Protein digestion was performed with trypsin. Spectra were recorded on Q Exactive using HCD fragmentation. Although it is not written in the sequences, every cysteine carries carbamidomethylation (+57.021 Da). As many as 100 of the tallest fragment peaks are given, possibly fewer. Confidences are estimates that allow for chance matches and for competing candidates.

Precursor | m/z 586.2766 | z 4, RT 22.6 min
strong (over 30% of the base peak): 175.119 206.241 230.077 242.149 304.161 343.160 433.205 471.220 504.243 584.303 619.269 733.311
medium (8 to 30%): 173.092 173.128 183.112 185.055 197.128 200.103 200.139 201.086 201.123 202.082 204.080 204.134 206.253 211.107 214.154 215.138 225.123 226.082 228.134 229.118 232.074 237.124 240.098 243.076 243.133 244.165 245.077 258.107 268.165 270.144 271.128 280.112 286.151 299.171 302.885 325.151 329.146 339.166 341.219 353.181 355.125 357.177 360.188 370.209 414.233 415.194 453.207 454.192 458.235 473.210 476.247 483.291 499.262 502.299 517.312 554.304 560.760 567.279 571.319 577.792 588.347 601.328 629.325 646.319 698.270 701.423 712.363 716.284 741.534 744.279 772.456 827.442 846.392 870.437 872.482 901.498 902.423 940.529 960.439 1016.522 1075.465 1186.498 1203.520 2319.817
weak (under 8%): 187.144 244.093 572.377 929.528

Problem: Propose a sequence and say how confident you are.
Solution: {"NDLQLQVQAEQDNLNDAEER": 0.99}

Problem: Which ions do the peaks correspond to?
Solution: {"y1": 175.119, "y2": 304.161, "y3": 433.205, "y4": 504.243, "y5": 619.269, "y6": 733.311, "y7": 846.392, "y8": 960.439, "y9": 1075.465, "y10": 1203.520, "b2": 230.077, "b3": 343.160, "b4": 471.220, "b5": 584.303, "b6": 712.363, "y2-H2O": 286.151, "y3-H2O": 415.194, "y6-NH3": 716.284, "y10-NH3": 1186.498, "b3-H2O": 325.151, "b4-H2O": 453.207, "b4-NH3": 454.192, "b5-NH3": 567.279, "a2": 202.082, "int(AE-CO)": 173.092, "int(QA)": 200.103, "int(QV-CO)": 200.139, "int(AE)": 201.086, "int(DL-CO)": 201.123, "int(LQ-CO)": 214.154, "int(QV)": 228.134, "int(DL)": 229.118, "int(EQ-H2O)": 240.098, "int(LQ)": 242.149, "int(QD)": 244.093, "int(EQ)": 258.107, "int(VQA)": 299.171, "int(QAE)": 329.146, "int(LQV)": 341.219, "int(DLQ)": 357.177, "int(QLQ)": 370.209, "int(LQLQ)": 483.291}

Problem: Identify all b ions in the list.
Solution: b2, b3, b4, b5 and b6.

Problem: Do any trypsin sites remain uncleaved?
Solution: Missed sites: 0.

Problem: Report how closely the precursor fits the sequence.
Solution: Referenced to the computed m/z of 586.2768, the error is -0.4 ppm.